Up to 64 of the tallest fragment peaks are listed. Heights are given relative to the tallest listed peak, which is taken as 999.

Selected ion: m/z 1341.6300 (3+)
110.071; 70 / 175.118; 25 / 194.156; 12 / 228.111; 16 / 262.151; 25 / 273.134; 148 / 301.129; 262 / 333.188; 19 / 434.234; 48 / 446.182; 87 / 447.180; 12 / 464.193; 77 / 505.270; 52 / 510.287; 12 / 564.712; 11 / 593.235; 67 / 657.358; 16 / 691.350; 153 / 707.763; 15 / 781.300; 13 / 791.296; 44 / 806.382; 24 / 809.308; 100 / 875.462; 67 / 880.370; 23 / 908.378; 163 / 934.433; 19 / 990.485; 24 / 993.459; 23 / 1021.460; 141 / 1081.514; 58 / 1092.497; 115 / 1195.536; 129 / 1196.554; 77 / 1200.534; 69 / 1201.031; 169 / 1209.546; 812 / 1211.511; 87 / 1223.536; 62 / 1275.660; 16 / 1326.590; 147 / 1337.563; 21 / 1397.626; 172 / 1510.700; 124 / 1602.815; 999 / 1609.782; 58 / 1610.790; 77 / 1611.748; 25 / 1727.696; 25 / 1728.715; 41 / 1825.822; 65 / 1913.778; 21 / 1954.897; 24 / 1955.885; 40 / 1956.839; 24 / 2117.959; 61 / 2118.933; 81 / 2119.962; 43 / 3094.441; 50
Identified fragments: 175.12: y1 +R; 262.15: y2 +S; 333.19: y3 +A; 434.23: y4 +T; 505.27: y5 +A; 691.35: y6 +W; 806.38: y7 +D; 934.43: y8 +Q; 1081.51: y9 +F; 1195.54: y10 +N; 1326.59: y11 +M; 1397.63: y12 +A; 1510.70: y13 +L; 1609.78: y14 +V; 1825.82: y16 +SE; 1954.90: y17 +E; 2117.96: y18 +Y; 1209.55: y20^2+ +HY; 1200.53: y20-H2O^2+; 1201.03: y20-NH3^2+; 273.13: internal HY-CO; 301.13: internal HY; 464.19: internal HYY; 593.24: internal HYYE; 110.07: Imm-H; 1610.79: y14 13C; 1955.89: y17 13C
Peptide: DGSLELLESFSADIKHYYESEVLAMNFQDWATASR (prob. 0.99)
Precursor error: +0.0 ppm; Matched intensity: 55%; Cleavages seen: 18 of 34; Species: Homo sapiens; Order not fixed by the main ion series: D1-K15, H16-Y17, S20-E21

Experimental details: Source organism: Homo sapiens. Fragmentation mode: HCD.